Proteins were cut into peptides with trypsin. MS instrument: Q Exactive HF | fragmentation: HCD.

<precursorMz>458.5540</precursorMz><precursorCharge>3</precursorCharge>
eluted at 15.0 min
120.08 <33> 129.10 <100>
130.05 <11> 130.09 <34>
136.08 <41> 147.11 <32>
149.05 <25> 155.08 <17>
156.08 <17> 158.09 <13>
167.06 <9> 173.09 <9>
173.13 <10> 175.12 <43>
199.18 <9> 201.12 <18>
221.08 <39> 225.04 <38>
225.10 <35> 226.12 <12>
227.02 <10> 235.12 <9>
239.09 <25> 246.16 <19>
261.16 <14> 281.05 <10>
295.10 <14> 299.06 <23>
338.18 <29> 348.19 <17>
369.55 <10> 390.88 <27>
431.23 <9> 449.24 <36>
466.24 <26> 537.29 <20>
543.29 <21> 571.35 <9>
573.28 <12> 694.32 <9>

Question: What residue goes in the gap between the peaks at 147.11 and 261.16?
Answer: A difference of 114.05 is observed; it matches asparagine (N), residue mass 114.04.

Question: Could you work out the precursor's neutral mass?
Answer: Neutral mass = 3 × (m/z − 1.00728) = 1372.640 Da.

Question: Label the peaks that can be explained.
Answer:
* 129.10 = y1-H2O
* 130.09 = y1-NH3
* 147.11 = y1
* 225.10 = b2
* 261.16 = y2
* 338.18 = b3
* 348.19 = y3
* 449.24 = y4
* 466.24 = b4
* 694.32 = y7

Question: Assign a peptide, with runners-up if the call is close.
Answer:
  SHLQVDGGMTSNK	99%

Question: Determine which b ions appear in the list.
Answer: b2, b3 and b4.

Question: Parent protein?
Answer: Glycerol kinase (Gk, Q64516), residues 426 to 438.

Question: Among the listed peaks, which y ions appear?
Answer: y1, y2, y3, y4 and y7.